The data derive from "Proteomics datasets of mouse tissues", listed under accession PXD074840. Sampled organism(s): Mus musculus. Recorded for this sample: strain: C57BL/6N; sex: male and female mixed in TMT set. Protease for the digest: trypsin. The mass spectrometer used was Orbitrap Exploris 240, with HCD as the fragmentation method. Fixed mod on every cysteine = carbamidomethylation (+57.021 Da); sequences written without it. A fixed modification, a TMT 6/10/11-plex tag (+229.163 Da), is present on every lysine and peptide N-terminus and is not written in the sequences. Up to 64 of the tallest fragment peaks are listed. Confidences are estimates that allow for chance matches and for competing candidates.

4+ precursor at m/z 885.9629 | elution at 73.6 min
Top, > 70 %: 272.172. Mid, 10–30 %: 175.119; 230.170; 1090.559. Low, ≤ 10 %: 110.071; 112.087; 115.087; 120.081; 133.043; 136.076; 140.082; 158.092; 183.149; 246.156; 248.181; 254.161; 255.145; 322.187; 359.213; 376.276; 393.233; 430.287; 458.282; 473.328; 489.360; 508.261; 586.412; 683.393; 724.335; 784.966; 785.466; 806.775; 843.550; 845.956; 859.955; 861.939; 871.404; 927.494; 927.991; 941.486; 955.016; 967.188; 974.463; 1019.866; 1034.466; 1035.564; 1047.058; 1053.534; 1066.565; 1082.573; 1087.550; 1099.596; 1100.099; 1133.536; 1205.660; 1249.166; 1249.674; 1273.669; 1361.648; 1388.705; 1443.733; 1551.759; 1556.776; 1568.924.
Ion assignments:
175.119: y1 +R
272.172: y2 +P
393.233: b1 +Y
508.261: b2 +D
724.335: b4 +TD
871.404: b5 +F
1034.466: b6 +Y
1133.536: b7 +V
1361.648: b9 +LD
859.955: b10^2+ +K
941.486: b11^2+ +Y
806.775: b16^3+
1019.866: b21^3+
1090.559: b23^3+ +PD
158.092: y1-NH3
254.161: y2-H2O
255.145: y2-NH3
1249.674: b17-NH3^2+
112.087: imm(R-NH3)
120.081: imm(F)
136.076: imm(Y)
230.170: cleaved tag
Best candidate: YDTDFYVLDKYPLAVRPFYTMPDPR, high
PTMs: only the fixed ones
Molecular formula: C162[13C]8H248N34[15N]2O44S
Monoisotopic mass: 3539.8205 Da
Precursor error: +0.6 ppm
Intensity explained: 63%
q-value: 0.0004
Source protein: Aspartate--tRNA ligase, cytoplasmic (Dars1, Q922B2)
Protein positions: 384-408
Observed mass: 3539.822 Da